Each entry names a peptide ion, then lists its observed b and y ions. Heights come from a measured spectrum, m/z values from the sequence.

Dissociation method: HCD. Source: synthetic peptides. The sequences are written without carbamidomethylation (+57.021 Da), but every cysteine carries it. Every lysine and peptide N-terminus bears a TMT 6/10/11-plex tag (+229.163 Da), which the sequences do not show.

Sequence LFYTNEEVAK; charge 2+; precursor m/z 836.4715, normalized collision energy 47
BEGIN PEAKS
1126.562	2 = b7
997.519	3 = b6
918.509	1 = y6
868.477	6 = b5
804.466	2 = y5
754.434	7 = b4
675.424	4 = y4
653.386	15 = b3
546.381	7 = y3
490.323	46 = b2
447.313	22 = y2
376.276	30 = y1
343.254	100 = b1
END PEAKS

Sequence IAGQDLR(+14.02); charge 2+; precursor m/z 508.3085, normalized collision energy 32
BEGIN PEAKS
827.482	6 = b6
714.398	64 = b5
673.363	6 = y6
602.326	1 = y5
599.371	3 = b4
471.313	1 = b3
414.291	4 = b2
343.254	9 = b1
302.219	100 = y2
189.135	22 = y1
END PEAKS

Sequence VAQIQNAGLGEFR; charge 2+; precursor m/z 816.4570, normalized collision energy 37
BEGIN PEAKS
1310.727	6 = b11
1303.675	52 = y12
1232.638	16 = y11
1181.684	3 = b10
1124.662	5 = b9
1104.580	21 = y10
1011.578	17 = b8
991.496	23 = y9
954.557	11 = b7
883.520	17 = b6
863.437	16 = y8
769.477	25 = b5
749.394	16 = y7
678.357	15 = y6
641.418	36 = b4
621.336	6 = y5
528.334	100 = b3
508.251	11 = y4
451.230	3 = y3
400.276	62 = b2
329.239	98 = b1
322.187	93 = y2
175.119	51 = y1
END PEAKS

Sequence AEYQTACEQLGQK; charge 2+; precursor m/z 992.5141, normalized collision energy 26
BEGIN PEAKS
1683.821	12 = y12
1608.753	21 = b12
1554.778	38 = y11
1480.694	11 = b11
1423.672	47 = b10
1391.715	33 = y10
1310.588	37 = b9
1263.656	63 = y9
1182.530	36 = b8
1162.609	41 = y8
1091.572	62 = y7
1053.487	19 = b7
931.541	27 = y6
893.457	38 = b6
822.419	43 = b5
802.498	46 = y5
721.372	67 = b4
674.440	51 = y4
593.313	59 = b3
561.356	100 = y3
504.334	28 = y2
430.250	86 = b2
376.276	73 = y1
301.207	38 = b1
END PEAKS

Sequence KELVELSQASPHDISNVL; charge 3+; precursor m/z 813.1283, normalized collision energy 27
BEGIN PEAKS
1104.107	25 = b16^2
1052.537	17 = y10
1003.570	17 = b14^2
947.028	25 = b13^2
894.468	17 = y8
889.514	33 = b12^2
772.458	100 = b10^2
728.942	42 = b9^2
693.424	25 = b8^2
629.395	17 = b7^2
585.879	42 = b6^2
529.337	33 = b5^2
464.815	25 = b4^2
415.281	17 = b3^2
132.102	17 = y1
END PEAKS